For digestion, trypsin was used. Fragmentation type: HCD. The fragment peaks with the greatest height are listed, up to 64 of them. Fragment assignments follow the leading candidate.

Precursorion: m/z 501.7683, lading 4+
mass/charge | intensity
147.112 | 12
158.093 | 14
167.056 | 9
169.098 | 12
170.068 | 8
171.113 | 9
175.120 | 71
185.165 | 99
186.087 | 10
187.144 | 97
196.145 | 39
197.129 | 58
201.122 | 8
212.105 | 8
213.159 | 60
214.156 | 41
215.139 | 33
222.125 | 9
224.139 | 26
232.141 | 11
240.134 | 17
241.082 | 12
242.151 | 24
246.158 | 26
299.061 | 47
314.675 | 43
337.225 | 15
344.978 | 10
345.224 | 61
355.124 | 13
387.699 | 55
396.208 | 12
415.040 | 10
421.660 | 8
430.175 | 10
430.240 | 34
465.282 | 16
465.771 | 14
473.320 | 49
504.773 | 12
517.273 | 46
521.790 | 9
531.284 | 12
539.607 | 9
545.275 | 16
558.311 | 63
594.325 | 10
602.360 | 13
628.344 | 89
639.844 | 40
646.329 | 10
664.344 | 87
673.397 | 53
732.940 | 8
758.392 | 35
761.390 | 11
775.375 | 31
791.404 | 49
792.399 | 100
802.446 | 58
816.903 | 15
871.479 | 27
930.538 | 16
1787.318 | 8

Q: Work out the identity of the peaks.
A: 175.12 y1, 246.16 y2, 345.22 y3, 473.32 y4, 602.36 y5, 673.40 y6, 802.45 y7, 930.54 y8, 465.77 y8^2+, 558.31 y10^2+, 639.84 y11^2+, 761.39 y13^2+, 242.15 b2, 158.09 y1-NH3, 816.90 y14-NH3^2+, 224.14 b2-H2O, 337.23 b3-H2O, 465.28 b4-H2O, 594.33 b5-H2O, 214.16 a2

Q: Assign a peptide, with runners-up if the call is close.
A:
1. QILQENYGQKEAEKVAR - 0.99

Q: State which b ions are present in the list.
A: b2.